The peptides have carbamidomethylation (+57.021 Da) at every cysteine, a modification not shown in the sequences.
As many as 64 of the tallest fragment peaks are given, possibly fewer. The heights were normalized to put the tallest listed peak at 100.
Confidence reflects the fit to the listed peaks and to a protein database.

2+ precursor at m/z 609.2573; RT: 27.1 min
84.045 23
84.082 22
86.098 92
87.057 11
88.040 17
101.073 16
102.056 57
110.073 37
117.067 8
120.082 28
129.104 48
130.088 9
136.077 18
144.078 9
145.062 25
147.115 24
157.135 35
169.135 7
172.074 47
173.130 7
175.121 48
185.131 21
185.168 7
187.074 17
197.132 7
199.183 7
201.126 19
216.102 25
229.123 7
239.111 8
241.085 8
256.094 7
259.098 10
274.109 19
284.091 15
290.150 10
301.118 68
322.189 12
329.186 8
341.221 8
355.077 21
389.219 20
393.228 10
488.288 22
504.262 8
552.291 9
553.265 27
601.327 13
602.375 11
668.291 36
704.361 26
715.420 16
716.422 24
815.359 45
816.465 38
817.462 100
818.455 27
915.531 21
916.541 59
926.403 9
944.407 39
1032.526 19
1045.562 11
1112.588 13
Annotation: 84.05: imm E-H2O; 88.04: imm D; 102.06: imm E; 117.07: a2; 120.08: imm F; 145.06: b2; 175.12: y1; 256.09: b3-H2O; 274.11: b3; 322.19: y2; 393.23: y3; 553.27: y4; 668.29: y5; 815.36: y6; 926.40: y7-H2O; 944.41: y7
Peptide: SGEEFDCAFR [firm]
Monoisotopic mass: 1216.4819 Da
Precursor error: +14.9 ppm
Intensity explained: 27%
Backbone bonds with an ion: 8 of 9
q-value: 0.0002
Species: Homo sapiens

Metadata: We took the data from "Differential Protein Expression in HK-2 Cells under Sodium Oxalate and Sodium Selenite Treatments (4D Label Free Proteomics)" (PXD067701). Species: Homo sapiens. Urea lysis, FASP trypsin digestion; nanoLC (EASY nLC 1200, 30 cm C18, 150 min gradient) on Q Exactive HF-X, data-dependent acquisition, HCD top 60. Recorded for this sample: strain: HK-2; material: cells; treatment: sodium oxalate. enzyme=trypsin. The fragments were produced by HCD.